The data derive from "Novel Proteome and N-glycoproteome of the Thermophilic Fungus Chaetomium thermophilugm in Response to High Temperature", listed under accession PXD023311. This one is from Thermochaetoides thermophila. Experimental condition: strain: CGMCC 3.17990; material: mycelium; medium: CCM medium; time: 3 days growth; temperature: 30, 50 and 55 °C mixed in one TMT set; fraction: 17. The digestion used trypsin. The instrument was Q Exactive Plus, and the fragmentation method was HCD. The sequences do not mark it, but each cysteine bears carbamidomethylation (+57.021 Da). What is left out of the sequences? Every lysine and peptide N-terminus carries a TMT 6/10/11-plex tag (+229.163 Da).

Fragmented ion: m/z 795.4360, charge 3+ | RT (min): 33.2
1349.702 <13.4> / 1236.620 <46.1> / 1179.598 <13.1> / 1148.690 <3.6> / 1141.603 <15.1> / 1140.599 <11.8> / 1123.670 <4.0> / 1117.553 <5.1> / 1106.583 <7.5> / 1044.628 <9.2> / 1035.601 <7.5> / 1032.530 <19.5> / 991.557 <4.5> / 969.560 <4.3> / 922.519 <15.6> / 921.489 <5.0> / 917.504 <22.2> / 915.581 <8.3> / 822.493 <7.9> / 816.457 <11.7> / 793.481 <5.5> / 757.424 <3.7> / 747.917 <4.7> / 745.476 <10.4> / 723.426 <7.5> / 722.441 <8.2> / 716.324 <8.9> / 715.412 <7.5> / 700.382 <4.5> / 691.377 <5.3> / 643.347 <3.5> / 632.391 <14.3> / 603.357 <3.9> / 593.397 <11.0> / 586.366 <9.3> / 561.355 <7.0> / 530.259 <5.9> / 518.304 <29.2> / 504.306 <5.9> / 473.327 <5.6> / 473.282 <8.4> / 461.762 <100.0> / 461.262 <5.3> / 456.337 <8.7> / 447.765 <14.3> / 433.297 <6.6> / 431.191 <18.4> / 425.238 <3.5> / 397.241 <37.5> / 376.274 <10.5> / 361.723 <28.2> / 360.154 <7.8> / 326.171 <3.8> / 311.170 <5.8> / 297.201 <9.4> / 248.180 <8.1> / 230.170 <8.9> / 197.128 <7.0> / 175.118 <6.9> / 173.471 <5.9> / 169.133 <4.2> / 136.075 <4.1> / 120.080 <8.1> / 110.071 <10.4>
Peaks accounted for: 175.118 is y(1), 473.282 is y(4), 586.366 is y(5), 715.412 is y(6), 816.457 is y(7), 917.504 is y(8), 1032.530 is y(9), 1179.598 is y(10), 1236.620 is y(11), 1349.702 is y(12), 456.337 is b(2), 593.397 is b(3), 297.201 is b(3)++, 722.441 is b(4), 361.723 is b(4)++, 793.481 is b(5), 397.241 is b(5)++, 922.519 is b(6), 461.762 is b(6)++, 1035.601 is b(7), 518.304 is b(7)++, 1148.690 is b(8), 603.357 is b(9)++, 110.071 is imm H, 120.080 is imm F, 230.170 is intact tag
Best match: LLHEAELLGFDTTEIGQLR
Est. probability: 99%
Other candidates: none
Formula: C104[13C]4H175N26[15N]O33; Precursor mass error: -3.7 ppm; Bonds covered: 15 of 18; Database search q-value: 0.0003; Observed mass: 2383.286 Da; Order taken from the database: L1-L2, G16-L18